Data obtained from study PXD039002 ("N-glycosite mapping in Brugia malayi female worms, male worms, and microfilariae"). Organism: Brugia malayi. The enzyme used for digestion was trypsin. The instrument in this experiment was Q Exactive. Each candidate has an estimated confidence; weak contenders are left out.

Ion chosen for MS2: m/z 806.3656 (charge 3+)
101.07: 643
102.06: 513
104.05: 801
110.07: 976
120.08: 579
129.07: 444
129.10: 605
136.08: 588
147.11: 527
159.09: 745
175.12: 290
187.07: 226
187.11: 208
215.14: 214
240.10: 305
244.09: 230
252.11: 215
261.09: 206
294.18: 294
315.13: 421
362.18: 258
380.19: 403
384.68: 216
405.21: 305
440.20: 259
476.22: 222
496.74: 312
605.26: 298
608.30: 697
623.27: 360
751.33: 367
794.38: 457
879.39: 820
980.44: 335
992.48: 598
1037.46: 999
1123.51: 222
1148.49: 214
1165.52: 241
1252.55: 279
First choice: EIHNEQQLMEQGGEWGEQFK - confident, 99%
Modifications: none; Elemental formula: C104H153N29O36S; Mass error: -0.2 ppm; Bond coverage: 13 of 19; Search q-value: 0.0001; Measured neutral mass: 2416.075 Da; Residues the ladder does not order: E1-H3, N4-E5, G13-E14, G16-Q18
Interpreted peaks: 147.11 -> y1; 294.18 -> y2; 608.30 -> y5; 794.38 -> y6; 980.44 -> y8; 1037.46 -> y9; 1165.52 -> y10; 380.19 -> b3; 623.27 -> b5; 751.33 -> b6; 879.39 -> b7; 440.20 -> b7++; 992.48 -> b8; 496.74 -> b8++; 1123.51 -> b9; 1252.55 -> b10; 129.10 -> y1-H2O; 405.21 -> y3-NH3; 1148.49 -> y10-NH3; 362.18 -> b3-H2O; 476.22 -> b4-H2O; 605.26 -> b5-H2O; 102.06 -> a1; 215.14 -> a2; 187.07 -> int GE; 244.09 -> int NE; 252.11 -> int HN; 261.09 -> int ME; 315.13 -> int EQG; 101.07 -> immonium Q; 104.05 -> immonium M; 110.07 -> immonium H; 120.08 -> immonium F; 159.09 -> immonium W